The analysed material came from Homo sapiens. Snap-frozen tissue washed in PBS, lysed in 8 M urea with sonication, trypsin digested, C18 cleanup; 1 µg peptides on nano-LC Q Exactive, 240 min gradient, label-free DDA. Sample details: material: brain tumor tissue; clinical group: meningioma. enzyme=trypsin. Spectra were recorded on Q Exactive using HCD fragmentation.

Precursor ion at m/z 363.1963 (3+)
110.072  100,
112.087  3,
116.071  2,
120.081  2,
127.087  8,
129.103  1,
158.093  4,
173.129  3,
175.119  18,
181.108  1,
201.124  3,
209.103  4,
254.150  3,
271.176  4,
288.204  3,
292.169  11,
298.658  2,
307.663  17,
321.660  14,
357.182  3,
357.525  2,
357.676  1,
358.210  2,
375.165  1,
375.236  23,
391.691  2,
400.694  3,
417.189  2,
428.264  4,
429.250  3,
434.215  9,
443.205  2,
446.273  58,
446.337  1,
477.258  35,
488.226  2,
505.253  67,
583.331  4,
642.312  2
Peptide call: [Carbamidomethyl]-RYGAHASLR, medium
Precursor neutral mass: 1086.567 Da
Fragment matches:
- imm(H), 110.072
- imm(R-NH3), 112.087
- y1-NH3+, 158.093
- int. SL-CO, 173.129
- y1+, 175.119
- int. AH-CO, 181.108
- int. SL, 201.124
- int. AH, 209.103
- y2-NH3+, 271.176
- y2+, 288.204
- y5++, 292.169
- b5++, 321.660
- b6++, 357.182
- parent-NH3+++, 357.525
- y3-NH3+, 358.210
- y3+, 375.236
- b7-H2O++, 391.691
- b7++, 400.694
- b3-NH3+, 417.189
- y4-H2O+, 428.264
- y4-NH3+, 429.250
- b3+, 434.215
- y4+, 446.273
- a4+, 477.258
- b4-NH3+, 488.226
- b4+, 505.253
- y5+, 583.331
- b5+, 642.312